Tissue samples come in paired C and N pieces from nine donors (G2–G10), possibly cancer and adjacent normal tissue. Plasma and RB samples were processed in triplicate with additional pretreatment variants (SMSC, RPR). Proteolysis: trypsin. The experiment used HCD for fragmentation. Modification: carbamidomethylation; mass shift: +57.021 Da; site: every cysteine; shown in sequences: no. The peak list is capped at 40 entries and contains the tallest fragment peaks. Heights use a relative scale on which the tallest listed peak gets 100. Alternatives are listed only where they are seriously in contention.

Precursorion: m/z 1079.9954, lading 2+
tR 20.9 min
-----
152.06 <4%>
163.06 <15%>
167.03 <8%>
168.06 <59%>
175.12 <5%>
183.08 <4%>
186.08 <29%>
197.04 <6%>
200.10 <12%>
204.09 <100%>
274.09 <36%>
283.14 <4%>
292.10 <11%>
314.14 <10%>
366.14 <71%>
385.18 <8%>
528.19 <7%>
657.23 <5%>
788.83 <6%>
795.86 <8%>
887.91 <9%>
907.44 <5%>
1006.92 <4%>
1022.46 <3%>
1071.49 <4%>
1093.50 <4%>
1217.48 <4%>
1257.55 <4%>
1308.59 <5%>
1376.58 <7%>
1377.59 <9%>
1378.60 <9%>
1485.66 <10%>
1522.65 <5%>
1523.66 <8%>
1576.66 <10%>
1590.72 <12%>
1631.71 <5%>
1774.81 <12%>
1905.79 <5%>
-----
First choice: AQNAPSPGQSQADSSSLEQEK (confidence 90%)
Theoretical neutral mass: 2157.9774 Da; Share of listed intensity explained: 18%; Bond coverage: 8 of 20; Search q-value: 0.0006
Fragment matches: 200.10 [b(2)], 1774.81 [y(17)], 1590.72 [y(15)], 314.14 [b(3)], 887.91 [y(17)^2+], 795.86 [y(15)^2+], 385.18 [b(4)], 1308.59 [y(12)], 907.44 [y(8)], 1071.49 [prec-NH3^2+], 1093.50 [y(10)], 183.08 [b(2)-NH3], 1022.46 [y(9)]